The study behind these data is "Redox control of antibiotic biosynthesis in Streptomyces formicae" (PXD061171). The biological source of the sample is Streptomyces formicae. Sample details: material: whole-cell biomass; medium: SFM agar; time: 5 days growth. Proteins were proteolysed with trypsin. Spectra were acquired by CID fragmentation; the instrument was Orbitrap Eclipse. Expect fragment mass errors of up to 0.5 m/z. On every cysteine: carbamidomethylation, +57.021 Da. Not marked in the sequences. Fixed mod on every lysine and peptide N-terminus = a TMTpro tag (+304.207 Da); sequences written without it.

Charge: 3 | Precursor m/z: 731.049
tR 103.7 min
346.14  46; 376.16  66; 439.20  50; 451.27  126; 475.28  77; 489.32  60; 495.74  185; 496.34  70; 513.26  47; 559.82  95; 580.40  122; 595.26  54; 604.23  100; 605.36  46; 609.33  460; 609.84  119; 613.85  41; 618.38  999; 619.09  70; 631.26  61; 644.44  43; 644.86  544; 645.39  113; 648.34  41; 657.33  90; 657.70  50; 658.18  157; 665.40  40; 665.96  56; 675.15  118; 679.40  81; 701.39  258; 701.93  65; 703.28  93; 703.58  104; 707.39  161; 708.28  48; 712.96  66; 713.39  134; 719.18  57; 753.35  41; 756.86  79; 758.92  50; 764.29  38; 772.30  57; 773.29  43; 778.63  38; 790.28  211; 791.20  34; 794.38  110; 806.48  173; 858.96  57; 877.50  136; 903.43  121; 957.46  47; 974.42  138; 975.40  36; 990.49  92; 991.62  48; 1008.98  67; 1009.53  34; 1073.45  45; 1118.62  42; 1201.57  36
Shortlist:
* ELGCLIQVALDAEENGR 99%
Mods: only the fixed ones
Calculated mass: 2190.1275 Da
Share of listed intensity explained: 47%
Backbone bonds with an ion: 12 of 16
From protein: Pyridoxal phosphate homeostasis protein (KY5_2060c, A0A291Q6A5)
Species: Streptomyces formicae
Order taken from the database: E1-C4, N15-G16
Fragment assignments: 644.86 -> b9²⁺, 609.33 -> b8²⁺, 701.39 -> b10²⁺, 790.28 -> y7, 495.74 -> b6²⁺, 974.42 -> y9, 877.50 -> b5, 903.43 -> y8, 675.15 -> y6, 794.38 -> y14²⁺ or b12²⁺, 604.23 -> y5, 559.82 -> b7²⁺, 990.49 -> b6, 475.28 -> y4, 1008.98 -> b16²⁺, 858.96 -> b13²⁺, 772.30 -> y7-H2O, 758.92 -> b11²⁺, 657.70 -> y12²⁺, 991.62 -> b6+i, 346.14 -> y3, 605.36 -> y5+i, 1073.45 -> y10, 1118.62 -> b7, 764.29 -> b4, 1201.57 -> y11, 975.40 -> y9+i, 791.20 -> y7+i